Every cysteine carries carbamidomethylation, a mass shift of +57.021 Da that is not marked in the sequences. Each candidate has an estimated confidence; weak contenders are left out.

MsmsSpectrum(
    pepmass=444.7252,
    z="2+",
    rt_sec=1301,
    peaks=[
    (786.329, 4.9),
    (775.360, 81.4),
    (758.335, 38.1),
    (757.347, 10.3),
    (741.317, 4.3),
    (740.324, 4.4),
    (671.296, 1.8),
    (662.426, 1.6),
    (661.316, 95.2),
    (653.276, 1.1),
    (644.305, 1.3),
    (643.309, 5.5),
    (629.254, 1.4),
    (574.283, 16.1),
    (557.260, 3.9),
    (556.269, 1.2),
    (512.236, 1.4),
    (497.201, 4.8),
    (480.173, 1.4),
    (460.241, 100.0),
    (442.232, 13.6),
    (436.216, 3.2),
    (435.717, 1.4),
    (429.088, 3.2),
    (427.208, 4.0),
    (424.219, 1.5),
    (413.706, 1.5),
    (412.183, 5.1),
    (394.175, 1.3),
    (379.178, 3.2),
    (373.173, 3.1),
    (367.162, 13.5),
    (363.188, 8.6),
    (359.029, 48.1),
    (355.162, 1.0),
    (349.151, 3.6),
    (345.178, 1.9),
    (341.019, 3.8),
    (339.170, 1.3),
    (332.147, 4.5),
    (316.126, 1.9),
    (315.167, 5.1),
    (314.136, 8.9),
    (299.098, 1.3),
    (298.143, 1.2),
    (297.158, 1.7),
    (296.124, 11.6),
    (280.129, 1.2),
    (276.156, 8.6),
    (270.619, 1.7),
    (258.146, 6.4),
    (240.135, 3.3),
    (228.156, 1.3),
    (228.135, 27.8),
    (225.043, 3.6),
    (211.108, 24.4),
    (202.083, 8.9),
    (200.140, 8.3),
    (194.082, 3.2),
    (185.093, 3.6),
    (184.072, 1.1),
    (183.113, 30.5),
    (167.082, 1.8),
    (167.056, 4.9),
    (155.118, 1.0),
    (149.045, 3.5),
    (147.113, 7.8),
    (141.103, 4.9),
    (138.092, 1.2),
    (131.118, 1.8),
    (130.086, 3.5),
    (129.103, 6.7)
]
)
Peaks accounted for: y(1) (147.113) | y(2) (276.156) | y(3) (363.188) | y(4) (460.241) | y(5) (574.283) | y(6) (661.316) | y(7) (775.360) | b(2) (228.135) | b(3) (315.167) | y(1)-H2O (129.103) | y(1)-NH3 (130.086) | y(2)-H2O (258.146) | y(3)-H2O (345.178) | y(4)-H2O (442.232) | y(5)-H2O (556.269) | y(5)-NH3 (557.260) | y(6)-H2O (643.309) | y(7)-H2O (757.347) | y(7)-NH3 (758.335) | y(7)-H2O++ (379.178) | b(2)-NH3 (211.108) | b(3)-H2O (297.158) | b(3)-NH3 (298.143) | b(4)-NH3 (412.183) | a(2) (200.140) | precursor-H2O++ (435.717) | precursor-NH3++ (436.216) | internal PS-H2O (167.082) | internal NS-H2O (184.072) | internal PS (185.093) | internal NS (202.083) | internal PSE-H2O (296.124) | internal PSE (314.136) | internal NSN (316.126)
Best hit: LNSNPSEK [99%]
Calculated mass: 887.4349 Da
Matched intensity: 74%
Bonds covered: 7 of 7
From protein: Neuronal vesicle trafficking-associated protein 2 (NSG2, Q9Y328)
Residues: 4-11
Protein's organism: Homo sapiens

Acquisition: Species of origin: Homo sapiens. Protein cleavage by trypsin. Fragmentation = HCD.